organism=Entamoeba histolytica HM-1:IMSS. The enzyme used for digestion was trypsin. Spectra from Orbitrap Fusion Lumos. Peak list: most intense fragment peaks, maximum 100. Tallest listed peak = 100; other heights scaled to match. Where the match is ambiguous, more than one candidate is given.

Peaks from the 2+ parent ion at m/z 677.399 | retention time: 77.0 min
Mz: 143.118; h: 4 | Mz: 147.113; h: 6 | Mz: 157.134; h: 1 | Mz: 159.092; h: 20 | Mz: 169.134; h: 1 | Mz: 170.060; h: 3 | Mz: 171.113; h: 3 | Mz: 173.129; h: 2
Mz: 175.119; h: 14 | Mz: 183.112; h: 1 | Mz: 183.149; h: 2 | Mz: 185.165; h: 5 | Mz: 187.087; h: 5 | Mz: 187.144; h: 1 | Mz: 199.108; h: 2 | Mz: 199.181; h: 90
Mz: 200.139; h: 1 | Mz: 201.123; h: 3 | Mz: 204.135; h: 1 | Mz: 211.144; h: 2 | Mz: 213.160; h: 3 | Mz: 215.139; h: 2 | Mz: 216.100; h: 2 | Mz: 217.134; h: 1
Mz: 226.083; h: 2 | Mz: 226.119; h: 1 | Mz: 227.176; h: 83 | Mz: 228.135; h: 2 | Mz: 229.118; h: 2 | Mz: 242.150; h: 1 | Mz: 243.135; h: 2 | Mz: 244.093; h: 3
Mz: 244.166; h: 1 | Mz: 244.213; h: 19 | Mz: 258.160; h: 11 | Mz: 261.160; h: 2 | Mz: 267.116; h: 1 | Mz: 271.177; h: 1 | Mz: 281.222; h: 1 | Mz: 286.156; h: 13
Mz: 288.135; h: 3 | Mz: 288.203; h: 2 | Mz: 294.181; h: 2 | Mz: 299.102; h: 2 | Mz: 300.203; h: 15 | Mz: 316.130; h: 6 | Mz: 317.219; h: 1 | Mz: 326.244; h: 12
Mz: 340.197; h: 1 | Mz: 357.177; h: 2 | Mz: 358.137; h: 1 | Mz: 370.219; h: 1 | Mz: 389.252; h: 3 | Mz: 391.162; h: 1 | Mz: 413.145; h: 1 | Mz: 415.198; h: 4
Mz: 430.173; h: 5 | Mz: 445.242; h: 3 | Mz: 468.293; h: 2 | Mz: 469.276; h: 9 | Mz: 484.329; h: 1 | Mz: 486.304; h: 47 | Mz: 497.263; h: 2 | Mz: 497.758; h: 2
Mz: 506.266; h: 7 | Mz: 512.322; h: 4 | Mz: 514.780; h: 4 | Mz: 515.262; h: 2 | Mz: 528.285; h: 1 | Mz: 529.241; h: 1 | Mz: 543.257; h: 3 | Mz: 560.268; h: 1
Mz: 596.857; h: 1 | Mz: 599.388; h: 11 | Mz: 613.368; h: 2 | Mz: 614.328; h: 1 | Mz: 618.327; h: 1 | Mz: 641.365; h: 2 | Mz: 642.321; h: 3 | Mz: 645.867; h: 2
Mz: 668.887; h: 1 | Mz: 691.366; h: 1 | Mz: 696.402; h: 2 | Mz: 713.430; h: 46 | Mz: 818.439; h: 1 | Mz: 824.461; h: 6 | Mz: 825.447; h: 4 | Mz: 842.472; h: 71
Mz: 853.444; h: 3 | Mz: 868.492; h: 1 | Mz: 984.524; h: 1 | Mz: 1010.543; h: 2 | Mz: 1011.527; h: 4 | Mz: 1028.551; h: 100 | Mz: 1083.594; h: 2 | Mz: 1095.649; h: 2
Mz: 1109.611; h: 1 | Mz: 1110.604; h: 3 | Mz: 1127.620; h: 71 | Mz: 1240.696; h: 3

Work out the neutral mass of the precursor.
1352.783 Da, the result of (m/z minus 1.00728) times 2.

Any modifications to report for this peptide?
None.

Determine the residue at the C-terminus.
Arginine (R).

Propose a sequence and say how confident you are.
LIVWENLPTIR
Chance of being right: 0.99

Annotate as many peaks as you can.
  159.092 Imm-W
  171.113 internal PT-CO
  175.119 y(1)
  183.149 internal LP-CO
  185.165 internal IV-CO
  187.144 internal TI-CO
  199.108 internal PT
  199.181 a(2)
  200.139 internal NL-CO
  211.144 internal LP
  213.160 internal IV
  215.139 internal TI
  226.083 internal EN-H2O
  227.176 b(2)
  228.135 internal NL
  244.093 internal EN
  258.160 internal VW-CO
  271.177 y(2)-NH3
  286.156 internal VW
  288.135 internal WE-CO
  288.203 y(2)
  316.130 internal WE
  326.244 b(3)
  357.177 internal ENL
  389.252 y(3)
  415.198 internal VWE
  430.173 internal WEN
  468.293 y(4)-H2O
  469.276 y(4)-NH3
  484.329 a(4)
  486.304 y(4)
  506.266 y(8)-NH3(2+)
  512.322 b(4)
  514.780 y(8)(2+)
  528.285 internal IVWE
  529.241 internal VWEN
  543.257 internal WENL
  599.388 y(5)
  613.368 a(5)
  641.365 b(5)
  668.887 p-NH3(2+)
  696.402 y(6)-NH3
  713.430 y(6)
  824.461 y(7)-H2O
  825.447 y(7)-NH3
  842.472 y(7)
  868.492 b(7)
  1010.543 y(8)-H2O
  1011.527 y(8)-NH3
  1028.551 y(8)
  1109.611 y(9)-H2O
  1110.604 y(9)-NH3
  1127.620 y(9)
  1240.696 y(10)

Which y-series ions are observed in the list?
y1, y2, y3, y4, y5, y6, y7, y8, y9 and y10.